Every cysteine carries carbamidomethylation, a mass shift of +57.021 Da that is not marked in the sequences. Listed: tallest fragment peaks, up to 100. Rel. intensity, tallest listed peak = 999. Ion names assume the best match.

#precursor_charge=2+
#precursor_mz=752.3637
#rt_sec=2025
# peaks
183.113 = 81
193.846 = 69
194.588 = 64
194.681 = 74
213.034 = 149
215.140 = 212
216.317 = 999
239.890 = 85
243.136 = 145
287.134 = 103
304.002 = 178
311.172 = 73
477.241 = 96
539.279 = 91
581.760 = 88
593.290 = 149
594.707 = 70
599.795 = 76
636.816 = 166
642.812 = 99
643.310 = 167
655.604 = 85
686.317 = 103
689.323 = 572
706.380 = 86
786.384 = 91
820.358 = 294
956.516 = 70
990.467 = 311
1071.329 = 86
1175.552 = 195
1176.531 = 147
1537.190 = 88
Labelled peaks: 689.323 -> y6, 990.467 -> y9, 820.358 -> y7, 1175.552 -> y11, 643.310 -> y12-H2O 2+, 287.134 -> int(TQG), 477.241 -> y4, 183.113 -> b2-H2O, 311.172 -> b3-H2O
Peptide candidates: {"VTQGQGLMPDNTSR": 0.90}
Formula: C60H102N20O23S
Error: -1.3 ppm
Explained intensity: 35%
Organism: Danio rerio
Neutral mass: 1502.713 Da

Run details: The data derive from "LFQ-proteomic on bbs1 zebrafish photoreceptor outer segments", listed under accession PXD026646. Origin (species): Danio rerio. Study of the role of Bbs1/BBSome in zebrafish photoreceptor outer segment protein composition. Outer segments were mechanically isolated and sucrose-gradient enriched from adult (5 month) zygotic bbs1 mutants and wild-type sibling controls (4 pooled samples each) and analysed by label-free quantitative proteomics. The sample: material: photoreceptor outer segments (retina); genotype: bbs1 knockout; time: adult, 5 months; extract: sucrose gradient enriched outer segments. The proteins were cleaved with trypsin. Instrument used: Q Exactive HF. Fragmentation used: HCD.